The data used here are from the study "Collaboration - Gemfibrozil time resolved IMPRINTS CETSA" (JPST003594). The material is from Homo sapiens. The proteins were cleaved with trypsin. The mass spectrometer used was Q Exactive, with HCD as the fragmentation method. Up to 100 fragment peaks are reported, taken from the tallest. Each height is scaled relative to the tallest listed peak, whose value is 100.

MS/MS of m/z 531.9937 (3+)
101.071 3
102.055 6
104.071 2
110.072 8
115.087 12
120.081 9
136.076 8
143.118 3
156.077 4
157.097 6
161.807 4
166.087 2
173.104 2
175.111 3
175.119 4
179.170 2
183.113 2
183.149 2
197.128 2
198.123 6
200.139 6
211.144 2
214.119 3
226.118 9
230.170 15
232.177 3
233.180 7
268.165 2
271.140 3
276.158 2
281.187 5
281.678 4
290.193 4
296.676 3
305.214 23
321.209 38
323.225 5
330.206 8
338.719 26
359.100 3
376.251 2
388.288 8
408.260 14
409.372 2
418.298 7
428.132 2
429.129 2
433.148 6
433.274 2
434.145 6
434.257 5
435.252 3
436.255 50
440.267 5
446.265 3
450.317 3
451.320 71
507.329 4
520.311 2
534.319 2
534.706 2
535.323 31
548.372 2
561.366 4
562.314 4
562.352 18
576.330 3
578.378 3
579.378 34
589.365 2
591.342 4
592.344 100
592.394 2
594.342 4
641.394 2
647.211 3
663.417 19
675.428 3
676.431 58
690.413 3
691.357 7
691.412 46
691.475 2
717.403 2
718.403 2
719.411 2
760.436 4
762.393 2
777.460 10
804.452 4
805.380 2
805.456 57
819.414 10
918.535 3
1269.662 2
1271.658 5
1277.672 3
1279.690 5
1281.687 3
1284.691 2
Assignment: (+304.21)-MVGVNLPQK(+304.21) (secure)
Modifications: a TMTpro tag on the N-terminus and a TMTpro tag on K9; Chemical formula: C59[13C]14H126N14[15N]4O18S; Precursor error: +1.5 ppm; Share of listed intensity explained: 66%; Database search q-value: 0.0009; From protein: Phosphoglycerate kinase 1 (PGK1, P00558); Protein positions: 176-184; Organism: Homo sapiens; Termini: one end was not made by the enzyme
Peak assignments: 101.071 Q immonium | 157.097 internal VG | 183.149 internal LP-CO | 198.123 internal PQ-CO | 211.144 internal LP | 214.119 internal VN | 226.118 internal PQ | 271.140 internal GVN | 281.678 y2-NH3++ | 290.193 y2++ | 305.214 intact tag | 330.206 y3-NH3++ | 338.719 y3++ | 408.260 a1 | 436.255 b1 | 451.320 y1 | 507.329 a2 | 535.323 b2 | 561.366 y2-H2O | 562.352 y2-NH3 | 579.378 y2 | 592.344 b3 | 663.417 a4 | 676.431 y3 | 691.412 b4 | 777.460 a5 | 805.456 b5 | 918.535 b6